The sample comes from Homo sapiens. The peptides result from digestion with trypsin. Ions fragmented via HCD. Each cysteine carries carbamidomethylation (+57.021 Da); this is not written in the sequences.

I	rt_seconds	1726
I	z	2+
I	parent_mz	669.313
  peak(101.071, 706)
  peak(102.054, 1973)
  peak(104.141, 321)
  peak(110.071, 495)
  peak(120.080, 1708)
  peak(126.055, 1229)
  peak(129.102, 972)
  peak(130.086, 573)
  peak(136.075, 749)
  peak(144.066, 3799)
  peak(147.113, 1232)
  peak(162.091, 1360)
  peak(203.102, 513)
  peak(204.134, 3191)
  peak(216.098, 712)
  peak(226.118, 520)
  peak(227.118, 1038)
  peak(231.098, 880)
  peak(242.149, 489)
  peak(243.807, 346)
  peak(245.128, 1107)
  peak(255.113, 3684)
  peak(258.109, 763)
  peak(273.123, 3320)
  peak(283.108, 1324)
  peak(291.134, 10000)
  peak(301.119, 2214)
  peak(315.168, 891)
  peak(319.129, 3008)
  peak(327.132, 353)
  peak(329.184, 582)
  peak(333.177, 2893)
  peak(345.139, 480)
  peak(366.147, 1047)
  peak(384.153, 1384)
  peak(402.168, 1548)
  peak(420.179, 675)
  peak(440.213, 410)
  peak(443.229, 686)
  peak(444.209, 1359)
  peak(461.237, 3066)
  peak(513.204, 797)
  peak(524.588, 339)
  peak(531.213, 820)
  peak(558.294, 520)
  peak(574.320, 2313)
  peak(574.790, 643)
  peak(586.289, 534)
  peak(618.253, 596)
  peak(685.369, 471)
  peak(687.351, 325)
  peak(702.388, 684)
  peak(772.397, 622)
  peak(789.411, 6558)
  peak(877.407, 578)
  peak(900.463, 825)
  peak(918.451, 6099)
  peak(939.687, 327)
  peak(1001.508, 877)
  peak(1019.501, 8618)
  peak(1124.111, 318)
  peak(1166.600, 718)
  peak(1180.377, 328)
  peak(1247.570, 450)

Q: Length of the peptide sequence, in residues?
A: It has 11 residues.

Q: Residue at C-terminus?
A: Residue: lysine (K).

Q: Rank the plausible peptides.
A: {"[Acetyl]-EFTESQLQEGK": "high, 99%"}

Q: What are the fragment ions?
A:
immonium Q 101.07
immonium E 102.05
immonium F 120.08
y1-H2O 129.10
y1-NH3 130.09
a1 144.07
y1 147.11
int. TE-CO 203.10
y2 204.13
int. SQ 216.10
int. TE 231.10
int. QL 242.15
int. QE 258.11
a2 291.13
b2-H2O 301.12
y3-H2O 315.17
b2 319.13
int. ESQ-H2O 327.13
int. SQL 329.18
y3 333.18
int. ESQ 345.14
b3-H2O 402.17
b3 420.18
y4-H2O 443.23
y4-NH3 444.21
y4 461.24
b4-H2O 531.21
y5 574.32
y10-H2O++ 574.79
y6 702.39
y7 789.41
y8 918.45
y9 1019.50